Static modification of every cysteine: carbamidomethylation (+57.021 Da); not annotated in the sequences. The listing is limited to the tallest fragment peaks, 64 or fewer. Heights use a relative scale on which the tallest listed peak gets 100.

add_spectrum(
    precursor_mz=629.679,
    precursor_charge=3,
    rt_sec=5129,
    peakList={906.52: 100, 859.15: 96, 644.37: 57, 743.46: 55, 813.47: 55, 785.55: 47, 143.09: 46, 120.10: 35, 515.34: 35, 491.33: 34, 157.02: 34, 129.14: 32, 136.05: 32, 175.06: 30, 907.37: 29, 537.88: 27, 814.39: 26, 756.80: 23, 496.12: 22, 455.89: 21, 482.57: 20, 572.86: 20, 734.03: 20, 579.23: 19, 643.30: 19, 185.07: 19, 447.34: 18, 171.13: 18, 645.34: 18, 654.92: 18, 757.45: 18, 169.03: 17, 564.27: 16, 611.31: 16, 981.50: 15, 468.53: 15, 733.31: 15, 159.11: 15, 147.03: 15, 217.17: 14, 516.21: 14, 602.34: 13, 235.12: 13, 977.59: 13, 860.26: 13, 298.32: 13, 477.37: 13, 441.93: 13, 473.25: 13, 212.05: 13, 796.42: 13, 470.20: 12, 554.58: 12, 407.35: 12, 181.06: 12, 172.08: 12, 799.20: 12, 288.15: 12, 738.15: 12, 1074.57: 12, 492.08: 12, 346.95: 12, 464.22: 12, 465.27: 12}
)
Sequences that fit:
1. GLFGRAPNPAYVEQVLR, probability 99%
Modified residues: none
Molecular formula: C86H135N25O23
Calculated monoisotopic mass: 1886.0163 Da
Share of listed intensity explained: 62%
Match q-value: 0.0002
Order taken from the database: G1-L2, R5-A6, P7-N8, Q14-V15
Annotated peaks: {"120.10": "imm(F)", "136.05": "imm(Y)", "143.09": "a2", "171.13": "b2", "175.06": "y1", "288.15": "y2", "407.35": "b8(2+)", "455.89": "b9(2+)", "491.33": "b10(2+)", "515.34": "y4", "516.21": "y4 M+1", "537.88": "y9(2+)", "572.86": "b11(2+)", "602.34": "b6", "643.30": "y11(2+)", "644.37": "y5", "645.34": "y5 M+1", "743.46": "y6", "756.80": "y13(2+)", "785.55": "y14(2+)", "813.47": "b8", "814.39": "b8 M+1", "859.15": "y15(2+)", "906.52": "y7", "907.37": "y7 M+1", "977.59": "y8", "981.50": "b10", "1074.57": "y9"}

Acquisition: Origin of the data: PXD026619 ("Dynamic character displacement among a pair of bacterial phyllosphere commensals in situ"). The study covers Rhizobium sp. Leaf68 and Sphingomonas sp. Leaf257. Digestion of the proteins employed trypsin. Fragmentation was carried out by HCD, with Orbitrap Fusion as the instrument. MS2 resolution: low (0.5 m/z tolerance).